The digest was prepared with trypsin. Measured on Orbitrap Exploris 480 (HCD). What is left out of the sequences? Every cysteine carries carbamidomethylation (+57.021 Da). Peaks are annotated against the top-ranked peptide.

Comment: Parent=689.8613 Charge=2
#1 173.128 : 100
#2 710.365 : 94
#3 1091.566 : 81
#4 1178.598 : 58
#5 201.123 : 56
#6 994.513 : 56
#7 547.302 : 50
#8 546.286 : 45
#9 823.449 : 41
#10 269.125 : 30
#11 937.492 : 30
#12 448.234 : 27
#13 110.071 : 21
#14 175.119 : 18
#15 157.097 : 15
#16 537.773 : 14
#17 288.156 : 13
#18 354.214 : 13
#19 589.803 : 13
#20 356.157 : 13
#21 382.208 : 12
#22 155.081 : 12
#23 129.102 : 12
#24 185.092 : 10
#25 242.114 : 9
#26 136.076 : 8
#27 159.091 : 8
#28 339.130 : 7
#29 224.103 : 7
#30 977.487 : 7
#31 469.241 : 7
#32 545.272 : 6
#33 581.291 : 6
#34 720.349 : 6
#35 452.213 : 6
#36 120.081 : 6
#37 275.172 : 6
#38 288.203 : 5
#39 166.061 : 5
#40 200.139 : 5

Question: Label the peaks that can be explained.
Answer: 175.119 y1, 288.203 y2, 448.234 y3, 547.302 y4, 710.365 y5, 823.449 y6, 937.492 y7, 994.513 y8, 1091.566 y9, 546.286 y9^2+, 1178.598 y10, 589.803 y10^2+, 201.123 b2, 288.156 b3, 977.487 y8-NH3, 537.773 y9-NH3^2+, 581.291 y10-NH3^2+, 173.128 a2, 155.081 internal PG, 157.097 internal SP-CO, 185.092 internal SP, 224.103 internal SPG-H2O, 242.114 internal SPG, 269.125 internal PGN, 356.157 internal SPGN, 382.208 internal PGNL, 545.272 internal PGNLY, 136.076 imm. Y

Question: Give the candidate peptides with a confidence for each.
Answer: TVSPGNLYVCIR
Est. probability: 99%

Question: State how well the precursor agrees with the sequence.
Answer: With a calculated m/z of 689.8610, the error comes to +0.4 ppm.

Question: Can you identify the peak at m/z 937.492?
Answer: The annotation at m/z 937.492 is y7, which stands for the last 7 residues (NLYVCIR), charge 1+.

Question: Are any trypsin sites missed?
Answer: None present.

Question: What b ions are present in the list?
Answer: b2 and b3.